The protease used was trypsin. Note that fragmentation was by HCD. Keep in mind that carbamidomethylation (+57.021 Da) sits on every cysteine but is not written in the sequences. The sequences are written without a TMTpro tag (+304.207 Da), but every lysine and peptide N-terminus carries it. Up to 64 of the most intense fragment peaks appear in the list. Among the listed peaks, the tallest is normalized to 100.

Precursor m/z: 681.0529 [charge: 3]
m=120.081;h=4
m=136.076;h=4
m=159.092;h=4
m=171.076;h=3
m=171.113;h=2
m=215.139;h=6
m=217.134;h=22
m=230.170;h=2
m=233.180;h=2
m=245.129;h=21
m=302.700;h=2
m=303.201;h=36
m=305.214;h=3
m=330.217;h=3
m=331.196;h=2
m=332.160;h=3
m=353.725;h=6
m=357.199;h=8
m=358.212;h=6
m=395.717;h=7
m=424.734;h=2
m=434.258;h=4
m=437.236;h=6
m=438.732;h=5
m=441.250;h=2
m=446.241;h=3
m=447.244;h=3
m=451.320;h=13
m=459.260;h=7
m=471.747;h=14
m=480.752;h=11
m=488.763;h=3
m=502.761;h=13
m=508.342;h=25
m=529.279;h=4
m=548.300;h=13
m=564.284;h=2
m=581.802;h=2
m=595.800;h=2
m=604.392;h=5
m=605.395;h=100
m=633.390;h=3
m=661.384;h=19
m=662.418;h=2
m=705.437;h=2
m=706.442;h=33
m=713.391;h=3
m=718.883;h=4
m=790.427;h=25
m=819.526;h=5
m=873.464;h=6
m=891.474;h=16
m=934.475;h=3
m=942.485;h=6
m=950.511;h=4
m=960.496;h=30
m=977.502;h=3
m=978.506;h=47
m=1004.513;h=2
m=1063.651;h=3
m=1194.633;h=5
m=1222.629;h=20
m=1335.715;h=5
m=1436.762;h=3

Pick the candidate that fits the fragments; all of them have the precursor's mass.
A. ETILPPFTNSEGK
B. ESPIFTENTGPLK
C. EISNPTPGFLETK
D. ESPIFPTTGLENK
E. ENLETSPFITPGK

E. Ion types: b and y; matched: 3 for A, 4 for B, 2 for C, 2 for D and 17 for E.

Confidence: firm
Matched peaks: 120.081 is immonium F; 215.139 is internal IT; 217.134 is internal PF-CO; 245.129 is internal PF; 303.201 is y3 2+; 305.214 is intact tag; 332.160 is internal SPF; 353.725 is y4 2+; 358.212 is internal PFI; 434.258 is b1; 451.320 is y1; 459.260 is internal PFIT; 508.342 is y2; 548.300 is b2; 605.395 is y3; 633.390 is a3; 661.384 is b3; 706.442 is y4; 790.427 is b4; 819.526 is y5; 873.464 is b5-H2O; 891.474 is b5; 950.511 is a6; 960.496 is b6-H2O; 978.506 is b6; 1063.651 is y7; 1194.633 is a8; 1222.629 is b8; 1335.715 is b9; 1436.762 is b10